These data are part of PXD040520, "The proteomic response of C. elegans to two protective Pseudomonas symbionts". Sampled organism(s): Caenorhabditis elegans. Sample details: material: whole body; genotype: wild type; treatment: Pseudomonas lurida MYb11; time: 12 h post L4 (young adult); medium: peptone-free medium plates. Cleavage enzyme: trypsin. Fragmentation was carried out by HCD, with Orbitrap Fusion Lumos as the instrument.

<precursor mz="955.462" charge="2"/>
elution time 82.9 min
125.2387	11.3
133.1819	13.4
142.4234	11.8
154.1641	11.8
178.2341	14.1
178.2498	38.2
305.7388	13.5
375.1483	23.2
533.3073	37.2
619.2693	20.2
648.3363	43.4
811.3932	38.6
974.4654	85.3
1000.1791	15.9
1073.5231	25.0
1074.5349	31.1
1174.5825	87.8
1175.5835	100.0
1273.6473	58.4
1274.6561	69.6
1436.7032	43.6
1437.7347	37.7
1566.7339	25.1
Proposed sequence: VGTSEYVTVYYDSGNKK
Confidence: 99%
Mods: none | Calculated monoisotopic mass: 1908.9105 Da | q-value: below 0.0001 | Species: Caenorhabditis elegans | Observed mass: 1908.909 Da | Order not fixed by the main ion series: V1-E5, S13-K17
Explained peaks:
533.3073	y5
648.3363	y6
811.3932	y7
974.4654	y8
1073.5231	y9
1174.5825	y10
1273.6473	y11
1436.7032	y12
619.2693	b6-H2O
1074.5349	y9 iso1
1175.5835	y10 iso1
1274.6561	y11 iso1